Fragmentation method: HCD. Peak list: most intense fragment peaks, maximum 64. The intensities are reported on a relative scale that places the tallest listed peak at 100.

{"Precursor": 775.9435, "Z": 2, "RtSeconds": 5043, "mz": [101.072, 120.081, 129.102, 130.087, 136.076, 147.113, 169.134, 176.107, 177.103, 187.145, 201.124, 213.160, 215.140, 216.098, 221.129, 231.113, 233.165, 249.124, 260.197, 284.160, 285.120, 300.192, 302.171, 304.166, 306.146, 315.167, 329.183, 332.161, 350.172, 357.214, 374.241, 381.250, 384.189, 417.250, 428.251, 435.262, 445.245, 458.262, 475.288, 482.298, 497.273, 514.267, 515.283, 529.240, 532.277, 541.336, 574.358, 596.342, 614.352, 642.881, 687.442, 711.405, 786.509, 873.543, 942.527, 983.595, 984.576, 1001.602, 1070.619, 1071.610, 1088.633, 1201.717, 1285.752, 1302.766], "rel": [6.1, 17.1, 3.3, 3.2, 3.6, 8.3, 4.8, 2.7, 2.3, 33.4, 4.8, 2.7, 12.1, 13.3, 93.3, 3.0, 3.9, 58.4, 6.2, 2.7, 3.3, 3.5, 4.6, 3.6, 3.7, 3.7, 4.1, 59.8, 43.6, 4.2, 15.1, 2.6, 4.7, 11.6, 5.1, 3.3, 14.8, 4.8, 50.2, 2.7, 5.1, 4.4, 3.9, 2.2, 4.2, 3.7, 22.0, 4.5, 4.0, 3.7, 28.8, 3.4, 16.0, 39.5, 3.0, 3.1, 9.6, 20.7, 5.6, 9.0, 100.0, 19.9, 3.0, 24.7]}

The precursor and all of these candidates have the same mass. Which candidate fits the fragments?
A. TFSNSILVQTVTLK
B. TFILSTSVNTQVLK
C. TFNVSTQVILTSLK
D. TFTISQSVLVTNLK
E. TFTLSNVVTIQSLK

D
The b and y ion matches total 4 for A, 5 for B, 4 for C, 14 for D and 9 for E.

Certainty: confident
Marked peaks: 1088.633 (y10), 221.129 (a2), 332.161 (b3-H2O), 249.124 (b2), 475.288 (y4), 350.172 (b3), 873.543 (y8), 187.145 (int. TI-CO), 687.442 (y6), 1302.766 (y12), 574.358 (y5), 1001.602 (y9), 1201.717 (y11), 120.081 (F immonium), 786.509 (y7), 374.241 (y3), 445.245 (b4-H2O), 216.098 (int. SQ), 215.140 (int. TI), 984.576 (y9-NH3), 1071.610 (y10-NH3), 147.113 (y1), 260.197 (y2), 101.072 (Q immonium), 1070.619 (y10-H2O), 428.251 (int. QSVL), 458.262 (y4-NH3), 201.124 (int. IS), 302.171 (int. TIS), 532.277 (b5-H2O), 357.214 (y3-NH3), 329.183 (int. ISQ), 642.881 (y12-H2O++), 315.167 (int. QSV), 300.192 (int. SVL), 129.102 (y1-H2O), 130.087 (y1-NH3), 983.595 (y9-H2O), 231.113 (b2-H2O), 213.160 (int. VL), 284.160 (int. TIS-H2O)